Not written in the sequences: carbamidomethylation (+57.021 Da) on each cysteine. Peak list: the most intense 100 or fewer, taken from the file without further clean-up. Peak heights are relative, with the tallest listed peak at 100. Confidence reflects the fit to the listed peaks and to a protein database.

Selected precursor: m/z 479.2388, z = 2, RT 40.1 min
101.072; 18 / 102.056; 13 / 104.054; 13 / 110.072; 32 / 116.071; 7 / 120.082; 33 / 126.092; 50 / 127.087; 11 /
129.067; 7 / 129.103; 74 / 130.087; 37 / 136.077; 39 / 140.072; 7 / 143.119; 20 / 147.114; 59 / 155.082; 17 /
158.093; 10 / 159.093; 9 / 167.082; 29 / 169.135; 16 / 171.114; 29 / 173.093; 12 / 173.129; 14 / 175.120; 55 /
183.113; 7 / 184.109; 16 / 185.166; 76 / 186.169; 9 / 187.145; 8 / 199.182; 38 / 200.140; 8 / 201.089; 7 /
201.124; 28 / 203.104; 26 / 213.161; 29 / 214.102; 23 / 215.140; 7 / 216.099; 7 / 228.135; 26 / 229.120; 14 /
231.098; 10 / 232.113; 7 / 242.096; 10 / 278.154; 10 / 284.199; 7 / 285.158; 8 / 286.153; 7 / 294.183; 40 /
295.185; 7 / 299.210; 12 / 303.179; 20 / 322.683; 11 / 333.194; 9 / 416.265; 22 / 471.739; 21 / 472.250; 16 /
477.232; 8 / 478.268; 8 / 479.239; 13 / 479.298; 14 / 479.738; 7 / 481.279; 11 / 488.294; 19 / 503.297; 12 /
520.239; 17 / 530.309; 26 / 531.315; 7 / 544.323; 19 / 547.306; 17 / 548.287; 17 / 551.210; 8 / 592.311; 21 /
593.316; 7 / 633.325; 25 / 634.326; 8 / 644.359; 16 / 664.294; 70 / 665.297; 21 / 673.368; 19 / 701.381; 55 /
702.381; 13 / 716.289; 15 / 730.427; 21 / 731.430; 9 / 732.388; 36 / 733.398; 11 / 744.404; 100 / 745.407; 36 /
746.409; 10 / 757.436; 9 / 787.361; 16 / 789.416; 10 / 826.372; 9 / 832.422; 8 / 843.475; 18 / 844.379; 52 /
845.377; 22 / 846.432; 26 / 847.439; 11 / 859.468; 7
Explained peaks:
immonium F	120.08
y1-H2O	129.10
y1-NH3	130.09
a2	143.12
y1	147.11
b2	171.11
y2	294.18
y2 M+1	295.19
prec^2	479.24
prec^2 M+1	479.74
b7	664.29
b7 M+1	665.30
y7	787.36
y8-H2O	826.37
y8	844.38
y8 M+1	845.38
Leading candidate: LGSTAPDFK and a sodium ion in place of a proton (+21.982 Da), position not fixed by the fragments
Estimated probability: 90%
Alternatives: -
Protein: Thioredoxin peroxidase (PRX1, Q5A5A0)
Position in protein: 29-37
Species: Candida albicans
Observed mass: 956.463 Da

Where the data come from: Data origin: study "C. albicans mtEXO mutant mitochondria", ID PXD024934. Organism(s): Candida albicans. The sample: material: isolated mitochondria; extract: FASP trypsin digest. The proteins had been digested by trypsin. Spectra were acquired by HCD fragmentation; the instrument was LTQ Orbitrap Elite.